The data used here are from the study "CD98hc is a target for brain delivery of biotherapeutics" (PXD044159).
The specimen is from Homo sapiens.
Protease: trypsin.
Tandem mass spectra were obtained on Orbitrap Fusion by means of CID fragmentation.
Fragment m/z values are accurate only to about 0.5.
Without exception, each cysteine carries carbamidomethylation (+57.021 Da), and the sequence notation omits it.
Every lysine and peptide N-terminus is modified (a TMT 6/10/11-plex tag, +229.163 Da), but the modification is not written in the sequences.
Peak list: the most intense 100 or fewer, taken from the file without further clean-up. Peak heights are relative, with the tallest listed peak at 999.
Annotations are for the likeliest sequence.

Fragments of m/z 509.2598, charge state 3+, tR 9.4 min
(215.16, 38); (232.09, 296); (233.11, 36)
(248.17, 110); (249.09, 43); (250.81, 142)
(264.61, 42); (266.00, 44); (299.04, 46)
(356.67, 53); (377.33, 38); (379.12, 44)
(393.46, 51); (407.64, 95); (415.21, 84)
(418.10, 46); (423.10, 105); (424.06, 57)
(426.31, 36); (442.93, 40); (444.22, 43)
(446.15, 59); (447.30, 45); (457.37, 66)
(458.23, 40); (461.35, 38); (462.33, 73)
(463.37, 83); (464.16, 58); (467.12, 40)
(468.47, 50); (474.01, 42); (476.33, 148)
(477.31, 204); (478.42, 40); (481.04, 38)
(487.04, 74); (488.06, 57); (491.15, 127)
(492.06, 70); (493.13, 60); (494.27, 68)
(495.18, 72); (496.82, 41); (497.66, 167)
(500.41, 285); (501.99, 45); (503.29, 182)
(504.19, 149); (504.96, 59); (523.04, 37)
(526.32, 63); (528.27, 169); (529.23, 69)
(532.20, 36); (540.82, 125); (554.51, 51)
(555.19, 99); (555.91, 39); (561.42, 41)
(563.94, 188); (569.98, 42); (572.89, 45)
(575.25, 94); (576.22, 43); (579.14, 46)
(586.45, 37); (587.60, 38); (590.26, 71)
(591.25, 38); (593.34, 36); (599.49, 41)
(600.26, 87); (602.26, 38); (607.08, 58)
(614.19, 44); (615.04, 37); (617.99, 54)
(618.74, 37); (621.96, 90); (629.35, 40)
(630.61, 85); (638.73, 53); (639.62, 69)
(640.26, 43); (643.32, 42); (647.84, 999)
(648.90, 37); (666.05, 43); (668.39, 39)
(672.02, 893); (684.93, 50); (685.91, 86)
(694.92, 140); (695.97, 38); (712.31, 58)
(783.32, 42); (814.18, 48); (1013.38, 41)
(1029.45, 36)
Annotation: 232.09 y2 | 446.15 y4 | 575.25 y5 | 712.31 y6 | 783.32 y7 | 248.17 b2 2+ | 407.64 b5 2+ | 476.33 b6 2+ | 540.82 b7 2+ | 647.84 b9 2+ | 477.31 b2-H2O | 503.29 precursor-H2O 3+ | 478.42 b2-H2O M+1 | 576.22 y5 M+1
Proposed sequence: HQTFAHEVDGR - 99%
Modifications: only the fixed ones
Backbone bonds with an ion: 6 of 10
Neutral mass: 1524.758 Da
Residues the ladder does not order: H1-Q2, T3-F4, V8-D9, G10-R11